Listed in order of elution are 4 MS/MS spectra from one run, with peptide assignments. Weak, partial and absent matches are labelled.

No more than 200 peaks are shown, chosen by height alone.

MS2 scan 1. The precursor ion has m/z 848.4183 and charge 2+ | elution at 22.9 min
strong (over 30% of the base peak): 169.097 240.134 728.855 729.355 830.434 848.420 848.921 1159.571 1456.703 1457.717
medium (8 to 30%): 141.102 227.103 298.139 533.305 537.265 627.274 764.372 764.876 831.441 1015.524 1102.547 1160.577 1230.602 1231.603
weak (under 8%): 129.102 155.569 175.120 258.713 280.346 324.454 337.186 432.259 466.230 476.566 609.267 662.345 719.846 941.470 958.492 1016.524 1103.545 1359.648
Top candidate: none found

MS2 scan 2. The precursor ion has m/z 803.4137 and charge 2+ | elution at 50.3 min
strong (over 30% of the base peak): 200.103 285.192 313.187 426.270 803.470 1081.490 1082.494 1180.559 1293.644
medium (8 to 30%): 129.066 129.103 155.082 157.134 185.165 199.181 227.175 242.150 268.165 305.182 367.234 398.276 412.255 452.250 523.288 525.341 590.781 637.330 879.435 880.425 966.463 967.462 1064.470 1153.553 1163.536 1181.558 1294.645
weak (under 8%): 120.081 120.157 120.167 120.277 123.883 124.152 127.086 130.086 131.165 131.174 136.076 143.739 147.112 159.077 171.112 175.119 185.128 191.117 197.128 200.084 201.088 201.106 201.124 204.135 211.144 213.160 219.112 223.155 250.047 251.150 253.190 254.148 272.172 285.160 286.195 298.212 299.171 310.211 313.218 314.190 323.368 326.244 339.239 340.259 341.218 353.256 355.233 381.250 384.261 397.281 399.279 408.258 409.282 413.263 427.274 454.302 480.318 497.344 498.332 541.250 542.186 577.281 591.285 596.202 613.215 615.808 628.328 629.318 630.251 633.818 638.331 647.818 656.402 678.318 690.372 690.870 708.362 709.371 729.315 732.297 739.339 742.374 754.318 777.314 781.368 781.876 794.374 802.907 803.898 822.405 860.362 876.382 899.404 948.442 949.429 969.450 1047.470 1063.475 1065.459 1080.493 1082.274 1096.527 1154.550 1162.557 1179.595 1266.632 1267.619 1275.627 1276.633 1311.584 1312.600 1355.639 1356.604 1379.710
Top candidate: no peptide assigned

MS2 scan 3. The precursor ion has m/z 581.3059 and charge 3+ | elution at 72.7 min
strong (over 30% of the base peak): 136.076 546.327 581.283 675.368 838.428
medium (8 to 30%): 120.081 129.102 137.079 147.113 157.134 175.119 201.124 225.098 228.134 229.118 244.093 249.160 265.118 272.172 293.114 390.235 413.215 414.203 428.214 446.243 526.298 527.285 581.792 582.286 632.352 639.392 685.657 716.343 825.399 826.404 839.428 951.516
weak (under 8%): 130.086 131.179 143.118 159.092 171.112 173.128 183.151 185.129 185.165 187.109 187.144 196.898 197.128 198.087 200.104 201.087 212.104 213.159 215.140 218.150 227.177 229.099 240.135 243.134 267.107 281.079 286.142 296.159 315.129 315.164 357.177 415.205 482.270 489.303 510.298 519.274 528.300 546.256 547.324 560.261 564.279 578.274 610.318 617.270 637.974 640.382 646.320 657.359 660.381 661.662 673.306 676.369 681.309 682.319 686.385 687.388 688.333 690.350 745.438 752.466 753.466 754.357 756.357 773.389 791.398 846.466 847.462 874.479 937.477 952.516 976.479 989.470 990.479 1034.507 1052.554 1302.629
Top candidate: unassigned

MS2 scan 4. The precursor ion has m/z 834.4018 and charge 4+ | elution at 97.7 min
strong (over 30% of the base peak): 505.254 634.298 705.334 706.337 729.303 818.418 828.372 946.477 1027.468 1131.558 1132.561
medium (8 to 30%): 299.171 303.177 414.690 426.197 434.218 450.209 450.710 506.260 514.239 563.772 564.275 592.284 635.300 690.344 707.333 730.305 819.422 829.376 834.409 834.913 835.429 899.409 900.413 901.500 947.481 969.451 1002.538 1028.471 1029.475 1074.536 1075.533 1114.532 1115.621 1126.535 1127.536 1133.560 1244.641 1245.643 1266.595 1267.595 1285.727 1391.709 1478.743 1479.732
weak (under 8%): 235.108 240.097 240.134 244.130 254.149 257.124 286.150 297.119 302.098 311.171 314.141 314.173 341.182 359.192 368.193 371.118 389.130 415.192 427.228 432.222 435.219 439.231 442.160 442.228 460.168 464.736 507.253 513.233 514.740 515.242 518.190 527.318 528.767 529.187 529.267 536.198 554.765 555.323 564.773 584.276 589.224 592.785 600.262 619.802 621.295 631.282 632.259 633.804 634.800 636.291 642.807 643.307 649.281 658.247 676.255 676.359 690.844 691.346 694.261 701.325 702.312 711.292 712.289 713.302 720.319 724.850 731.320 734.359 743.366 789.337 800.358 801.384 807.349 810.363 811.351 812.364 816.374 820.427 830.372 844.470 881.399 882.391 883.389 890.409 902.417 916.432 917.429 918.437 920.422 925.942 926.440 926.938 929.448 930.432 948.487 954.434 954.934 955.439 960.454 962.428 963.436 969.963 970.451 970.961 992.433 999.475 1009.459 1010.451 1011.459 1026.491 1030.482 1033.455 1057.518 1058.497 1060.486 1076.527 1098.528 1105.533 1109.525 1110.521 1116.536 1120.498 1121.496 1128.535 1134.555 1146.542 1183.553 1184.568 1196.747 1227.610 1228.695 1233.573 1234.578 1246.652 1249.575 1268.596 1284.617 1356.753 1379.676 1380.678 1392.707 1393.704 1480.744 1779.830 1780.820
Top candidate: no peptide assigned

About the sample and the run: Species sampled: Paracoccus denitrificans SD1. Experimental condition: material: cells. Protein cleavage by trypsin. These are HCD spectra acquired on Orbitrap Exploris 480.